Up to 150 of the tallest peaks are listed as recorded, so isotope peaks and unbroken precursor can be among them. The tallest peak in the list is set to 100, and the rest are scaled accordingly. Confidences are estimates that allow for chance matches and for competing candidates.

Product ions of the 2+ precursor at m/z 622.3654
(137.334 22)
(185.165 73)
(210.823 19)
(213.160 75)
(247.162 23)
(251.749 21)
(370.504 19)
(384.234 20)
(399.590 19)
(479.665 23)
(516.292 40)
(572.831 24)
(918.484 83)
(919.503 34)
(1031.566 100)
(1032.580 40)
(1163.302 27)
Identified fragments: a2 185.165, b2 213.160, y9^2 516.292, y10^2 572.831, y8 918.484, y9 1031.566
Sequence: VLIDDDGKIKK [probable]
Modified residues: none
Chemical formula: C55H98N14O18
Monoisotopic mass: 1242.7184 Da
Share of listed intensity explained: 60%
Cleavages seen: 3 of 10
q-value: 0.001
Protein: Dihydroorotase (CPZ25_011060, A0A4P9CAL4)
Protein's organism: Eubacterium maltosivorans
Precursor neutral mass: 1242.716 Da

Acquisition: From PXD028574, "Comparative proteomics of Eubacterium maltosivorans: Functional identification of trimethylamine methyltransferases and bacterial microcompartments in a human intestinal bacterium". Biological source: Eubacterium maltosivorans. Conditions of this sample: material: cells; medium: basal medium with 2.5 g/L peptone and 2.5 g/L yeast extract; time: late exponential phase. Digestion of the proteins employed trypsin. Acquisition details: instrument Orbitrap Exploris 480, fragmentation HCD.